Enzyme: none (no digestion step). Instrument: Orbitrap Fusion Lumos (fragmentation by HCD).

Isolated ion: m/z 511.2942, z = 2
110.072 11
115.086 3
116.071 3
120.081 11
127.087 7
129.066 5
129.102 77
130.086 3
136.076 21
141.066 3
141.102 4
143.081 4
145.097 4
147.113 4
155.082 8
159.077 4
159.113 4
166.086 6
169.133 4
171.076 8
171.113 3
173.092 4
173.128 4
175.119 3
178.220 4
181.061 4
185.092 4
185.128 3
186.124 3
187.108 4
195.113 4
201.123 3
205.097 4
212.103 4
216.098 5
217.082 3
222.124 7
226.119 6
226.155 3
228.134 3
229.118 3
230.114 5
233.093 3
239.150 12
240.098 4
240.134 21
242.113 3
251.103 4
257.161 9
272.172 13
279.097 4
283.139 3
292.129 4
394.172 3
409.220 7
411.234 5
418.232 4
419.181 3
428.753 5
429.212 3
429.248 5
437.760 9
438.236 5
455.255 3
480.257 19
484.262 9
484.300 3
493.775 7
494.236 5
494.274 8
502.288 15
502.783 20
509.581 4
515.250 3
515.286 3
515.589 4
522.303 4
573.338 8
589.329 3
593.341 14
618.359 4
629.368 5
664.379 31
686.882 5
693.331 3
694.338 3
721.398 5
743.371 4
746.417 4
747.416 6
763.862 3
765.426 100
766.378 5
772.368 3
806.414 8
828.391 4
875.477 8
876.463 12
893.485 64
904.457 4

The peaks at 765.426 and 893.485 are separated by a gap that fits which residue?
The residue mass of glutamine (Q) is 128.059, which matches the gap of 128.059.

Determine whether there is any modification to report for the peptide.
No, nothing to report.

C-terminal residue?
Phenylalanine, symbol F.

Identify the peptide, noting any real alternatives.
1) KQTALASRF	firm

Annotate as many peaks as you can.
ion	m/z
y(7)+	765.426
y(8)+	893.485
y(6)+	664.379
b(2)-NH3+	240.134
prec-NH3++	502.783
y(4)+	480.257
prec-H2O++	502.288
y(5)+	593.341
b(2)-H2O+	239.150
y(8)-NH3+	876.463
imm. F	120.081
b(2)+	257.161
int. TA-H2O	155.082
y(8)-H2O+	875.477
y(3)+	409.220
y(7)-H2O+	747.416
y(1)+	166.086
int. QT	230.114
b(8)++	428.753
y(8)-H2O++	438.236
b(4)-H2O+	411.234
b(4)+	429.248
int. AS	159.077
int. TA	173.092
int. QT-H2O	212.103
int. TA-CO	145.097
int. AS-H2O	141.066
int. AL	185.128

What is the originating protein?
Eukaryotic translation initiation factor 3 subunit C-like protein (EIF3CL, B5ME19), residues 248 to 256; the same sequence is also encoded elsewhere (other genes: 1).